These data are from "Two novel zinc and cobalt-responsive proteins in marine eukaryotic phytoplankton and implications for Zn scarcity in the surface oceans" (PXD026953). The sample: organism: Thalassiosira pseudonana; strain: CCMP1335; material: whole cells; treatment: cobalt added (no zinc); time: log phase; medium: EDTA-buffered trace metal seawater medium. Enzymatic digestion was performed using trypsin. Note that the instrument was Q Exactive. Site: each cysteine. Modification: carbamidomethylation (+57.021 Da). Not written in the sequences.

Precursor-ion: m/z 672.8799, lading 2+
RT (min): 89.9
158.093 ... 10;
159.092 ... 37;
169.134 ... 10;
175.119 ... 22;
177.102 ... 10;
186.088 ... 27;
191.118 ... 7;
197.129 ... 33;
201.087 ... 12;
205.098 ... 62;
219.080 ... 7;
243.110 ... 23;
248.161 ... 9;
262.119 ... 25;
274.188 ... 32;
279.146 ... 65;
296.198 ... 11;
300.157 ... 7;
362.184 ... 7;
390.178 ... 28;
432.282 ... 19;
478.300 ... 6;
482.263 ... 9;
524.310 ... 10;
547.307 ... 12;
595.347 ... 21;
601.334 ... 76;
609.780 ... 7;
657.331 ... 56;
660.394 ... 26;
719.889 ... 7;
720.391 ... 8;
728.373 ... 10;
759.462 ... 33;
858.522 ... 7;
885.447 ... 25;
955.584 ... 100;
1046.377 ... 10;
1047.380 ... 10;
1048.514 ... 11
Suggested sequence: FGGQPVVLDALTK
How sure: 0.99
Molecular formula: C62H101N15O18
Precursor mass error: +0.3 ppm
Intensity explained: 45%
Protein match: Mitochondrial carrier protein (THAPSDRAFT_31011, B8BQI9)
Position in protein: 84-96
Precursor neutral mass: 1343.745 Da
Residues whose order the peaks leave open: F1-G2, P5-V6, A10-L11, T12-K13
Peaks accounted for:
- a2, 177.10
- b2, 205.10
- GGQ internal, 243.11
- y2, 248.16
- b3, 262.12
- PVV internal, 296.20
- LDA internal, 300.16
- a4, 362.18
- b4, 390.18
- y4, 432.28
- y9²⁺, 478.30
- PVVLD internal, 524.31
- y5, 547.31
- PVVLDA internal, 595.35
- y6, 660.39
- y7, 759.46
- y9, 955.58